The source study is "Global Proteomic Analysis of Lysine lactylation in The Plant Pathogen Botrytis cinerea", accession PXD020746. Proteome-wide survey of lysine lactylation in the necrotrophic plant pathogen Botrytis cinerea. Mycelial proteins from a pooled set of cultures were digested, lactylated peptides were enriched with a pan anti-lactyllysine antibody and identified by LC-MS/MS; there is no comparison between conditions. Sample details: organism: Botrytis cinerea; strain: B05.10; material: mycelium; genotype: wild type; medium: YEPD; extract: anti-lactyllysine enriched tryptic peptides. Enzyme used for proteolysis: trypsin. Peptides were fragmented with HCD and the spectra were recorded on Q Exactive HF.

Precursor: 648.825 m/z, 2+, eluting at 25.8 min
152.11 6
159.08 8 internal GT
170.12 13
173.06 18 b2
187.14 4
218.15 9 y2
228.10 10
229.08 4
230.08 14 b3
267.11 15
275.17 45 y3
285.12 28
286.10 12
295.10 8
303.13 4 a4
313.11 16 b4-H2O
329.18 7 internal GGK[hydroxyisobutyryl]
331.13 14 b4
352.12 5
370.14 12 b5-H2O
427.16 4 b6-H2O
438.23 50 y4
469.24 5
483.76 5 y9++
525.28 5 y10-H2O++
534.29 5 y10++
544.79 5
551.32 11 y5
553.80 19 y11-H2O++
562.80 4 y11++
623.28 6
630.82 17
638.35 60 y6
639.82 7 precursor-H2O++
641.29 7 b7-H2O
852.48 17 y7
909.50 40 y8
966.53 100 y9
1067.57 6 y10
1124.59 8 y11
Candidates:
- GDGTGGK[hydroxyisobutyryl]SIYGAK [highly likely]
Chemical formula: C55H89N15O21 | Monoisotopic mass: 1295.6357 Da | Intensity explained: 78% | Precursor neutral mass: 1295.635 Da | Order not fixed by the main ion series: G1-D2, A12-K13